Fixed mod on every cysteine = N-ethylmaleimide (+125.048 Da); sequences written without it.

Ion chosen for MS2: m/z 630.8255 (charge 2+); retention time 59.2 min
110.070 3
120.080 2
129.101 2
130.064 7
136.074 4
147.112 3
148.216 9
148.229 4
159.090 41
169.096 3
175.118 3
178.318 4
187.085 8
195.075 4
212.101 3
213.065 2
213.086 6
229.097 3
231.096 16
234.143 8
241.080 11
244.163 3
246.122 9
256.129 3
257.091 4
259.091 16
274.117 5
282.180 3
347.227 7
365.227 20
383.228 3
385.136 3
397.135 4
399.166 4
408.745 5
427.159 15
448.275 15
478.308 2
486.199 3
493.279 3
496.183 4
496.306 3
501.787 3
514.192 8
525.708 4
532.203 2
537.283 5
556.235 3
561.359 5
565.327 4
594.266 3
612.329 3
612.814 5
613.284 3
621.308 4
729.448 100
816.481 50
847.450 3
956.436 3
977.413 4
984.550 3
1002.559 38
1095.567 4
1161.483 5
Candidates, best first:
* EQ[+0.9840]WSPALTISK (95%)
Elemental formula: C57H89N13O19
Precursor error: -2.6 ppm
Bonds covered: 8 of 10
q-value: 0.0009
Observed mass: 1259.636 Da
Assigned peaks: y1-18 129.101 | y1 147.112 | immonium W 159.090 | PA internal 169.096 | a2 231.096 | y2 234.143 | b2-18 241.080 | WS-28 internal 246.122 | SPA internal 256.129 | b2 259.091 | WS internal 274.117 | PAL internal 282.180 | y3 347.227 | y7(2+) 365.227 | PALT internal 383.228 | y8(2+) 408.745 | b3-18 427.159 | y4 448.275 | y9(2+) 501.787 | b4-18 514.192 | b4 532.203 | y5 561.359 | y7 729.448 | y8 816.481 | y9-18 984.550 | y9 1002.559

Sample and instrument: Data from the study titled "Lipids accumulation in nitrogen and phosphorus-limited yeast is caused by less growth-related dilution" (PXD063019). Species listed for the study: Yarrowia lipolytica and Rhodotorula toruloides. Sample details: strain: IFO0880; material: cells; method: label-free data-dependent acquisition, Orbitrap Fusion Lumos. Digestion was done with trypsin. The fragmentation method was HCD.